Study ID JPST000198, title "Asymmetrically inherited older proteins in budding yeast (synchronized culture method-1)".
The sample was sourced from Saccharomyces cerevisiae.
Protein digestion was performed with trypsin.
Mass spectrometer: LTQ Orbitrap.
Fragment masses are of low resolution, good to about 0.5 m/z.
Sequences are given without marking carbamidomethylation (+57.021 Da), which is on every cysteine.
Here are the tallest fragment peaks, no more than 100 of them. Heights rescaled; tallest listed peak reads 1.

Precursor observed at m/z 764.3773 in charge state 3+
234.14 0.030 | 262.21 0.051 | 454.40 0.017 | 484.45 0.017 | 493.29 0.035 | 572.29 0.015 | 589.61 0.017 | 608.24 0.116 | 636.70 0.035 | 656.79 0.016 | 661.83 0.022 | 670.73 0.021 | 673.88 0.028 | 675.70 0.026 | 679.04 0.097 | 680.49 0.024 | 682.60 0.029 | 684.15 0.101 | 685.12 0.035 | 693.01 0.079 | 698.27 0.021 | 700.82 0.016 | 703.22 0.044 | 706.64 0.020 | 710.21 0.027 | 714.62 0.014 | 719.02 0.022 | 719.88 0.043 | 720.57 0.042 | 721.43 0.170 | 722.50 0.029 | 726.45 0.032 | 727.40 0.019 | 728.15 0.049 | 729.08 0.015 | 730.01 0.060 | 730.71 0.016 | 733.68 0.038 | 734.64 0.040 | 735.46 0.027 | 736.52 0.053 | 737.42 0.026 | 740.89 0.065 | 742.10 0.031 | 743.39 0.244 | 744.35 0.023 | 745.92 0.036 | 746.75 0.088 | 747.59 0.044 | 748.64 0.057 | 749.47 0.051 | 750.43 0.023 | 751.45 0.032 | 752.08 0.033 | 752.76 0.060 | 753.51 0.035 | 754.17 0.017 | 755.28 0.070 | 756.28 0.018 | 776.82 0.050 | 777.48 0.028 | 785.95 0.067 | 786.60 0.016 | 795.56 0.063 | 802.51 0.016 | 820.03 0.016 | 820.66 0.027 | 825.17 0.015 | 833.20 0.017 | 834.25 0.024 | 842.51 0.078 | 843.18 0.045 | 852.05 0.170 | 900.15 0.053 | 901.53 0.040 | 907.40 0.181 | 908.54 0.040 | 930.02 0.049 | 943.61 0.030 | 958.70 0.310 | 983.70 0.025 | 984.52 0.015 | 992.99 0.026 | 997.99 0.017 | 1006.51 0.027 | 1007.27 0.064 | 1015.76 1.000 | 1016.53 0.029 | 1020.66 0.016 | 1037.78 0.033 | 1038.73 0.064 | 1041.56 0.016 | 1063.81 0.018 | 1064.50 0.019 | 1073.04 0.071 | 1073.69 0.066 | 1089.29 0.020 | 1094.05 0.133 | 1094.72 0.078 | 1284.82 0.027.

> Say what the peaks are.
234.14 → a2
262.21 → b2
493.29 → y4
608.24 → y5
680.49 → y12²⁺
684.15 → b13-H2O²⁺ or b7-H2O
693.01 → b13²⁺
721.43 → y6
722.50 → y6 13C
730.01 → y13²⁺
736.52 → b14²⁺
785.95 → b15²⁺
795.56 → y14²⁺
842.51 → b16²⁺
852.05 → y15²⁺
901.53 → y16²⁺
907.40 → y8
908.54 → y8 13C
930.02 → y17²⁺
943.61 → b18²⁺
958.70 → y18²⁺
992.99 → b19²⁺
1015.76 → y19²⁺
1073.04 → b20²⁺

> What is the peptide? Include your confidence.
NFNGGVLMVSHDISVIDSVCK (prob. 99%)